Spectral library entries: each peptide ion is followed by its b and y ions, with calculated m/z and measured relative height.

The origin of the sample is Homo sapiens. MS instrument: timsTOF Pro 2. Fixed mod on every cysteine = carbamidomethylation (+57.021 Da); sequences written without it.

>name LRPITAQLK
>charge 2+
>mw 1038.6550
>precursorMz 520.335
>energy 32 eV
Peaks
893.557 [578] <b8>
780.473 [535] <b7>
770.477 [999] <y7>
652.414 [521] <b6>
581.377 [699] <b5>

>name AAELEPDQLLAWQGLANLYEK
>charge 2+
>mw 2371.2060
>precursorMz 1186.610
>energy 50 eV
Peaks
1405.747 [171] <y12>
1337.674 [551] <b12>
1292.663 [243] <y11>
1221.626 [235] <y10>
1151.594 [265] <b11>
1080.557 [333] <b10>
1035.547 [166] <y9>
967.473 [132] <b9>
907.488 [205] <y8>
854.389 [154] <b8>
737.383 [559] <y6>
726.330 [324] <b7>
666.346 [448] <y5>
552.303 [226] <y4>
514.251 [999] <b5>
439.219 [431] <y3>
385.208 [124] <b4>
272.124 [452] <b3>

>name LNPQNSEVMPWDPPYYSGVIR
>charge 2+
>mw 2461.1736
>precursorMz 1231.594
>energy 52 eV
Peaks
1449.716 [534] <y12>
1411.631 [581] <b12>
1166.584 [325] <y10>
1110.525 [325] <b10>
1051.557 [453] <y9>
1013.472 [999] <b9>
882.432 [500] <b8>
453.246 [883] <b4>

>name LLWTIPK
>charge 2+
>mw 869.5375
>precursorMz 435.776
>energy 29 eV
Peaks
757.461 [420] <y6>
644.377 [672] <y5>
514.302 [350] <b4>
458.297 [205] <y4>
357.250 [654] <y3>
244.166 [999] <y2>
227.175 [598] <b2>